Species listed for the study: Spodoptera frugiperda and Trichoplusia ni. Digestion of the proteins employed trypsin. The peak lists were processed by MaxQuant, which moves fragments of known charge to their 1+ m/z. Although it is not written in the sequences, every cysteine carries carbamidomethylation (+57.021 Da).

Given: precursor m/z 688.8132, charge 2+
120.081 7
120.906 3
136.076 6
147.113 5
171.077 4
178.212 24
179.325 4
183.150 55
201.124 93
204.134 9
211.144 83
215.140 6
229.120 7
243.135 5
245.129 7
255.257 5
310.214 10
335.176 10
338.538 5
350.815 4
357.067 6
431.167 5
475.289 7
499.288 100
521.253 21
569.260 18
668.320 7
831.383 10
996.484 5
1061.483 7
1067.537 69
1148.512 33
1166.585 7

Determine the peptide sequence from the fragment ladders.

Precursor neutral mass is 1375.612 Da (m/z 688.8132, charge state 2+).

Reading the y ions from the C-terminus, with water plus a proton (19.018) as the start:
y1 147.113: +128.095 = K
y2 204.134: +57.021 = G
y3 335.176: +131.042 = M
y4 521.253: +186.077 = W
y5 668.320: +147.067 = F
y6 831.383: +163.063 = Y
y8 1061.483: +230.100 = a gap, perhaps E + T, or M + V
y9 1148.512: +87.029 = S
The last y ion falls 228.11 short of MH+, which corresponds to a gap, perhaps D + L/I, or E + V, or M + P

Partial sequence: <228.11>S<230.100>YFWMGK.

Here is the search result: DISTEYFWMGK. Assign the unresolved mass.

DI weighs 228.111, for the gap of 228.11.
TE weighs 230.090, for the gap of 230.100.
Total: 1375.612 Da calculated, 1375.612 Da from the precursor.

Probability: 0.99
What each peak is: {"immonium F": 120.08, "immonium Y": 136.08, "y1": 147.11, "a2": 201.12, "y2": 204.13, "b2": 229.12, "y3": 335.18, "y4": 521.25, "y5": 668.32, "y6": 831.38, "y8": 1061.48, "y9": 1148.51}